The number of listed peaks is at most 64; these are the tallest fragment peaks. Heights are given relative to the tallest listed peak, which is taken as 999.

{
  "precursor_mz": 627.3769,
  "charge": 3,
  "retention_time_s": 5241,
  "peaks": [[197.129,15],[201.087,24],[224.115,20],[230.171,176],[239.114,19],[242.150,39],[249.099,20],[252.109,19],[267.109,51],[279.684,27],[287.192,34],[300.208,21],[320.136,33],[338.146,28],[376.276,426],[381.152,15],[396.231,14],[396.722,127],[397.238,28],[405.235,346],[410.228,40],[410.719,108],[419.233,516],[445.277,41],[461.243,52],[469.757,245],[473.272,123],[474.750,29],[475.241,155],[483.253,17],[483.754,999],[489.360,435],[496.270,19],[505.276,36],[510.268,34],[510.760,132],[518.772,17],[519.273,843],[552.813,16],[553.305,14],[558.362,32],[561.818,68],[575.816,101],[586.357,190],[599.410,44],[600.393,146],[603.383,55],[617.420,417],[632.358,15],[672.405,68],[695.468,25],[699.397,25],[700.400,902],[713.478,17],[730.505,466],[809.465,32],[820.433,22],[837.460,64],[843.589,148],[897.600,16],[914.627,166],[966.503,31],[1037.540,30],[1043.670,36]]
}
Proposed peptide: [TMT6plex]-GWLNHEAILQLK[TMT6plex]
Posterior probability: 0.99
Modifications: a TMT 6/10/11-plex tag on the N-terminus and a TMT 6/10/11-plex tag on K12 | Calculated mass: 1879.1085 Da | Precursor mass error: +0.2 ppm | Matched intensity: 86% | Cleavages seen: 11 of 11 | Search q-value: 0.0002 | Measured neutral mass: 1879.109 Da
Fragment ions: 376.276: y1; 489.360: y2; 617.420: y3; 730.505: y4; 843.589: y5; 914.627: y6; 1043.670: y7; 287.192: b1; 473.272: b2; 586.357: b3; 700.400: b4; 837.460: b5; 419.233: b5 2+; 966.503: b6; 483.754: b6 2+; 1037.540: b7; 519.273: b7 2+; 575.816: b8 2+; 632.358: b9 2+; 599.410: y3-H2O; 600.393: y3-NH3; 713.478: y4-NH3; 897.600: y6-NH3; 820.433: b5-NH3; 410.228: b5-H2O 2+; 410.719: b5-NH3 2+; 474.750: b6-H2O 2+; 475.241: b6-NH3 2+; 510.268: b7-H2O 2+; 510.760: b7-NH3 2+; 445.277: a2; 558.362: a3; 672.405: a4; 809.465: a5; 201.087: EA internal; 224.115: NH-CO internal; 239.114: HE-CO internal; 242.150: LQ internal; 249.099: HE-H2O internal; 252.109: NH internal; 267.109: HE internal; 320.136: HEA-H2O internal; 338.146: HEA internal; 381.152: NHE internal; 230.171: cleaved tag

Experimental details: The origin of the sample is Drosophila melanogaster. Recorded for this sample: run type: fraction series; strain: w1118; material: thorax (skeletal muscle), male; mixed conditions: age 1 week and 8 weeks; fraction: 11. The proteins were cleaved with trypsin. These are HCD spectra acquired on Orbitrap Fusion.